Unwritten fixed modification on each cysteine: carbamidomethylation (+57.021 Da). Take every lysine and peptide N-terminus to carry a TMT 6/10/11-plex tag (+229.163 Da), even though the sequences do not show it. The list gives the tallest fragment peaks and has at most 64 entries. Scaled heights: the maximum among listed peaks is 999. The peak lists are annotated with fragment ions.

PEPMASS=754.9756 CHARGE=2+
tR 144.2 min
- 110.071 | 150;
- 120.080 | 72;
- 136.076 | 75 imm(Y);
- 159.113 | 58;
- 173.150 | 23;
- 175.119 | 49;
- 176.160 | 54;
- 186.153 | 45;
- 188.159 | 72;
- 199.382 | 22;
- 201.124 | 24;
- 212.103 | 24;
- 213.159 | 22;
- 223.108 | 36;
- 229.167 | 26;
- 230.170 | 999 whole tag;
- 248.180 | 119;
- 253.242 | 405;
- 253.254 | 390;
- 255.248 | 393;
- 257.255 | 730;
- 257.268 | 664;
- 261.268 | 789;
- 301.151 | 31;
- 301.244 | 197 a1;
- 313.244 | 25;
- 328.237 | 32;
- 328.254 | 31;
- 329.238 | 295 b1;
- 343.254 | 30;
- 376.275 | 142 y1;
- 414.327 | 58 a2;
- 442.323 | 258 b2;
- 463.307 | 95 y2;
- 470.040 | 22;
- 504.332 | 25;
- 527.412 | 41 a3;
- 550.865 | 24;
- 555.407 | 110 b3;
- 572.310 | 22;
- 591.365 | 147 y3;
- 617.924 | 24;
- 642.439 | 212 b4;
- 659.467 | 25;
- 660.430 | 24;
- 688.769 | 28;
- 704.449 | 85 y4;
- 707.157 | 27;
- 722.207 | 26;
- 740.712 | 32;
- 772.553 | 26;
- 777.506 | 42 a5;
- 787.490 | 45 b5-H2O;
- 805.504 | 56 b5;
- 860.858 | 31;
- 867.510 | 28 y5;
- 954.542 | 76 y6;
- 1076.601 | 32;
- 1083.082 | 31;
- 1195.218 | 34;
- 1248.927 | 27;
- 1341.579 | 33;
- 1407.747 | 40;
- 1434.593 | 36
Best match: VLISYLQSK
Probability: 99%
Modified residues: only the fixed ones
Cleavages seen: 8 of 8
Protein: Niemann-Pick C1 protein (MGAL_10B015853, A0A8B6GQF7)
Protein's organism: Mytilus galloprovincialis
Neutral mass: 1507.937 Da
Residues whose order the peaks leave open: none

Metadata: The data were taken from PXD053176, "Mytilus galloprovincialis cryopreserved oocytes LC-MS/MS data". Source species: Mytilus galloprovincialis. Conditions of this sample: material: oocytes; multiplexed conditions: seawater control, DMSO 1.5 M, ethylene glycol 1.5 M, each cryoprotectant with flash freezing or monitored slow freezing; fraction: 8. The enzyme used for digestion was trypsin. Spectra from LTQ Orbitrap Elite.